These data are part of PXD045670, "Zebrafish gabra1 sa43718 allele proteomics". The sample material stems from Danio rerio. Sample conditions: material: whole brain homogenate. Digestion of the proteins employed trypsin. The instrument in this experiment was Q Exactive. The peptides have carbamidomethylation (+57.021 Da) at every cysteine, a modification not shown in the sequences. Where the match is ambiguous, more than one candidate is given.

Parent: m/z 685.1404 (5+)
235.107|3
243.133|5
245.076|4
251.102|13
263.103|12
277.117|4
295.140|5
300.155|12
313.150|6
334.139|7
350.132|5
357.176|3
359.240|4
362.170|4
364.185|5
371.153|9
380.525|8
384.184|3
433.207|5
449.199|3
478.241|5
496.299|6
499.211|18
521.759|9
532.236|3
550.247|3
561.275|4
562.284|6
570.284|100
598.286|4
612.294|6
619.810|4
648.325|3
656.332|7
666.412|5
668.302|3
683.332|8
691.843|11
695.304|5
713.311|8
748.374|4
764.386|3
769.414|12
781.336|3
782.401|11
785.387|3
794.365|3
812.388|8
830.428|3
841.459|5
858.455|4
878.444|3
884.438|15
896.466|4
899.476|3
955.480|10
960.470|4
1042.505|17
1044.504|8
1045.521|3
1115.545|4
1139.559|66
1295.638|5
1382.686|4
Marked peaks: 359.240 (y3 +ALR) | 496.299 (y4 +H) | 656.332 (y5 +C) | 769.414 (y6 +L) | 884.438 (y7 +D) | 955.480 (y8 +A) | 478.241 (y8++) | 1042.505 (y9 +S) | 521.759 (y9++) | 1139.559 (y10 +P) | 570.284 (y10++) | 380.525 (y10+++) | 619.810 (y11++ +V) | 1295.638 (y12 +G) | 648.325 (y12++) | 1382.686 (y13 +S) | 691.843 (y13++) | 748.374 (y14++ +L) | 561.275 (y16+++ +DA) | 251.102 (b2 +SY) | 364.185 (b3 +I) | 550.247 (b5 +EG) | 713.311 (b6 +Y) | 812.388 (b7 +V) | 683.332 (y13-NH3++) | 532.236 (b5-H2O) | 695.304 (b6-H2O) | 794.365 (b7-H2O) | 235.107 (int. FD-CO) | 243.133 (int. IE) | 263.103 (int. FD) | 295.140 (int. PSQ-H2O) | 300.155 (int. IEG) | 313.150 (int. PSQ) | 334.139 (int. FDA) | 350.132 (int. EGY) | 362.170 (int. VFD) | 371.153 (int. PSAD) | 384.184 (int. PSQA) | 433.207 (int. AVFD) | 449.199 (int. EGYV) | 499.211 (int. PSQAD) | 612.294 (int. PSQADI)
Best match: SYIEGYVPSQADIAVFDALSGVPSADLCHALR
Estimated confidence: firm
PTMs: only the fixed ones | Monoisotopic mass: 3420.6660 Da | Precursor mass error: -0.1 ppm | Matched intensity: 84% | Protein's organism: Danio rerio | Stretches of unproven order: S1-Y2, E4-G5, P8-F16, D17-A18, A30-R32